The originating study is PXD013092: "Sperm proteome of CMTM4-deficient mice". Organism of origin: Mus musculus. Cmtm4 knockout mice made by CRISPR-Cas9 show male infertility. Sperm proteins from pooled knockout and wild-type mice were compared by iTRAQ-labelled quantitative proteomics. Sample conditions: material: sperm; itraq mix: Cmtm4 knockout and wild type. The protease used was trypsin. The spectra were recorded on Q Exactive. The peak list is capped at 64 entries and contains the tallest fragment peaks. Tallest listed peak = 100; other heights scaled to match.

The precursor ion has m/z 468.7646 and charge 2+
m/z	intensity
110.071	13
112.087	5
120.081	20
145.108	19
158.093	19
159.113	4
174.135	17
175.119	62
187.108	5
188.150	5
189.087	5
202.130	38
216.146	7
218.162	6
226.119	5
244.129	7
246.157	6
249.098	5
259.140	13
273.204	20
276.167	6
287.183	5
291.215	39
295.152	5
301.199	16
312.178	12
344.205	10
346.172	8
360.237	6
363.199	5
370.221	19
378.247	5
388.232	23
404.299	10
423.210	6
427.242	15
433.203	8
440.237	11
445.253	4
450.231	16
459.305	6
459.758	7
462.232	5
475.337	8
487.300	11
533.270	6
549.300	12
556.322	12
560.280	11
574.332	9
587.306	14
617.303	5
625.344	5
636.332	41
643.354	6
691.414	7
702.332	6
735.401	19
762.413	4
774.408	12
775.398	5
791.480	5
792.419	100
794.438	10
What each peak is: 175.12 [y1] | 276.17 [y2] | 363.20 [y3] | 450.23 [y4] | 549.30 [y5] | 636.33 [y6] | 735.40 [y7] | 202.13 [b1] | 301.20 [b2] | 388.23 [b3] | 487.30 [b4] | 574.33 [b5] | 762.41 [b7] | 158.09 [y1-NH3] | 259.14 [y2-NH3] | 346.17 [y3-NH3] | 433.20 [y4-NH3] | 370.22 [b3-H2O] | 556.32 [b5-H2O] | 643.35 [b6-H2O] | 174.14 [a1] | 273.20 [a2] | 360.24 [a3] | 459.31 [a4] | 459.76 [p-H2O^2] | 159.11 [VS-CO internal] | 187.11 [VS internal] | 189.09 [ST internal] | 112.09 [R-NH3 immonium] | 145.11 [cleaved tag]
Best candidate: [iTRAQ4plex]-GVSVSSTR
Chance of being right: 99%
Calculated monoisotopic mass: 935.5158 Da | Error: -1.2 ppm | Residues whose order the peaks leave open: none